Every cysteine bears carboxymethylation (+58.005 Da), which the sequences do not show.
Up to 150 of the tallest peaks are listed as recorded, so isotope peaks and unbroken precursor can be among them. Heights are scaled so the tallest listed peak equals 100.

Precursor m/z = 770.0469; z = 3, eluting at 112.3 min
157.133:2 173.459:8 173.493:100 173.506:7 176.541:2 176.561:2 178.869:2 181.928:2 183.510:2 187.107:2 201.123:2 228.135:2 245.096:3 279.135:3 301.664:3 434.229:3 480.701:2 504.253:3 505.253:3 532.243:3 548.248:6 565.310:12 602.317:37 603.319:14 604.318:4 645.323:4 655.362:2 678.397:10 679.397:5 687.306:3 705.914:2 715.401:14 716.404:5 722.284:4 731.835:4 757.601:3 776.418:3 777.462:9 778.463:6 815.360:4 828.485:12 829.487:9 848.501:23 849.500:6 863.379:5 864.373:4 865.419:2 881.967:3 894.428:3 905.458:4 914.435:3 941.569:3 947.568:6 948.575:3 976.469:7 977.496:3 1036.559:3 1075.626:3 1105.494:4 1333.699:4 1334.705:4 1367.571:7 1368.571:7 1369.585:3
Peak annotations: 301.66 (y6^2), 434.23 (y4), 532.24 (b5-H2O), 602.32 (y6), 603.32 (y6 iso1), 604.32 (y6 iso2), 645.32 (b6-H2O), 715.40 (y7), 716.40 (y7 iso1), 776.42 (b7), 828.49 (y8), 829.49 (y8 iso1), 905.46 (b8), 941.57 (y9), 1367.57 (b12), 1368.57 (b12 iso1), 1369.59 (b12 iso2)
Leading candidate: IYEGSILEADCDILIPAASEK
P(correct): 90%
Next best: -
Bond coverage: 7 of 20
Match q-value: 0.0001
Probable co-eluting peptide: QGQYAPM[+15.9949]AIEEQVAVIYAGVR [z=3] - 548.25 (b5), 565.31 (y5), 678.40 (y6), 777.46 (y7), 848.50 (y8), 863.38 (b8), 947.57 (y9), 1075.63 (y10), 1105.49 (b10)

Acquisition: The sample is from Sus scrofa. The sample: material: vocal fold; treatment: decellularized. Digestion enzyme: trypsin. The mass spectrometer used for acquisition was Orbitrap Fusion.